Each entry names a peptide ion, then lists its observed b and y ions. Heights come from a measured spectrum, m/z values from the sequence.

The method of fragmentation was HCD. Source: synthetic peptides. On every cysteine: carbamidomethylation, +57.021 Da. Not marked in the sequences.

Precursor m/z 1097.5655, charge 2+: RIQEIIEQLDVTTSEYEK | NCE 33
147.113 536 y1
276.155 213 y2
439.219 355 y3
527.294 107 b4
562.327 153 b9(2+)
640.378 129 b5
655.293 212 y5
719.899 211 b12(2+)
753.462 229 b6
756.341 134 y6
857.389 191 y7
882.504 325 b7
1010.563 185 b8
1123.647 189 b9
1238.674 999 b10
1337.742 226 b11
1438.790 133 b12
1755.912 168 b15

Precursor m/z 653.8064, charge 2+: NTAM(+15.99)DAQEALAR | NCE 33
175.119 172 y1
216.098 607 b2
246.156 226 y2
287.135 155 b3
359.240 143 y3
430.277 305 y4
434.170 51 b4
510.743 53 y9(2+)
546.261 36 y10(2+)
549.197 16 b5
559.320 371 y5
596.785 11 y11(2+)
620.234 15 b6
687.378 535 y6
758.416 596 y7
873.442 999 y8
877.336 10 b8
1020.478 539 y9
1091.515 358 y10
1192.563 12 y11

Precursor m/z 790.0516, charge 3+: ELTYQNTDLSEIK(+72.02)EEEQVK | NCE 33
147.113 313 y1
243.134 708 b2
246.181 139 y2
344.182 165 b3
374.240 172 y3
481.245 215 y7(2+)
503.282 294 y4
537.787 116 y8(2+)
632.325 313 y5
635.304 48 b5
761.368 809 y6
961.484 999 y7
965.421 163 b8
1074.568 362 y8
1203.610 129 y9
1290.642 185 y10
1294.580 80 b11

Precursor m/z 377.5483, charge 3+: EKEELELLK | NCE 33
147.113 999 y1
258.145 105 b2
260.197 560 y2
373.281 310 y3
387.187 106 b3
502.324 233 y4
516.230 45 b4

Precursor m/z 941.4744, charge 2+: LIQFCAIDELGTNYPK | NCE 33
147.113 279 y1
227.175 548 b2
244.166 999 y2
355.234 888 b3
407.229 338 y3
502.302 262 b4
521.272 252 y4
622.320 145 y5
679.341 628 y6
733.370 82 b6
792.425 349 y7
921.468 387 y8
1036.495 898 y9
1149.579 428 y10
1203.608 123 b10
1220.616 522 y11
1380.646 507 y12
1527.715 440 y13
1655.773 42 y14

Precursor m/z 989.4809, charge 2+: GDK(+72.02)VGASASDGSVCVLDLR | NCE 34
175.119 999 y1
288.203 801 y2
373.172 807 b3
960.427 151 b10
1291.631 166 y12

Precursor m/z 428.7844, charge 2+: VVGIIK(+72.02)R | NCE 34
175.119 195 y1
199.144 102 b2
256.166 52 b3
301.205 3 y4(2+)
375.235 45 y2
488.319 149 y3
601.403 43 y4
658.425 999 y5
757.493 150 y6

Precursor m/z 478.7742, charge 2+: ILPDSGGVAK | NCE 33
147.113 87 y1
218.150 113 y2
227.175 187 b2
317.218 35 y3
365.690 766 y8(2+)
374.240 34 y4
422.232 34 y9(2+)
431.261 72 y5
518.293 468 y6
633.320 478 y7
730.373 999 y8
843.457 14 y9

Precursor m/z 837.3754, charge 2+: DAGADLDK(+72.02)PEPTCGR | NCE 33
175.119 868 y1
187.071 320 b2
232.140 168 y2
244.093 999 b3
315.130 404 b4
430.157 477 b5
543.241 248 b6
591.270 320 b11(2+)
658.268 127 b7
858.384 166 b8